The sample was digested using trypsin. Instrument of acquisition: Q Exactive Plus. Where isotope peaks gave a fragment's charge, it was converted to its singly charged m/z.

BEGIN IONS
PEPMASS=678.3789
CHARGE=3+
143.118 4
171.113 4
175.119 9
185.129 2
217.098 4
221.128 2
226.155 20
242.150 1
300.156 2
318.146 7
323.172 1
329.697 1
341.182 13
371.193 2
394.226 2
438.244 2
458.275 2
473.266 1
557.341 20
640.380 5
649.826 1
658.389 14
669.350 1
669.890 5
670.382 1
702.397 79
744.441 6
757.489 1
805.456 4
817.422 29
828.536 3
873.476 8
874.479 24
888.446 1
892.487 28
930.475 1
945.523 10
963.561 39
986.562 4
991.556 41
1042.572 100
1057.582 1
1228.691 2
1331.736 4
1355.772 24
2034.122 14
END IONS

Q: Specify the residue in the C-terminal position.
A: Arginine, i.e. R.

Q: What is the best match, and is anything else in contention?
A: RTSIVTFSVPKDPSMIVR - 0.99

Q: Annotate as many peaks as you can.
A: 1042.572 = y9 | 702.397 = y6 | 991.556 = b9 | 963.561 = a9 | 817.422 = y7 | 892.487 = b8 | 874.479 = b8-H2O | 557.341 = b5 | 226.155 = internal PK | 658.389 = b6 | 341.182 = internal PKD | 945.523 = y8 | 175.119 = y1 | 640.380 = b6-H2O | 805.456 = b7 | 1331.736 = b12 | 221.128 = b4-NH3++ | 394.226 = b7-H2O++ | 458.275 = b4 | 329.697 = b6++ | 473.266 = y8++

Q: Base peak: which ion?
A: The ion y9 accounts for m/z 1042.572: the last 9 residues (PKDPSMIVR), charge 1+.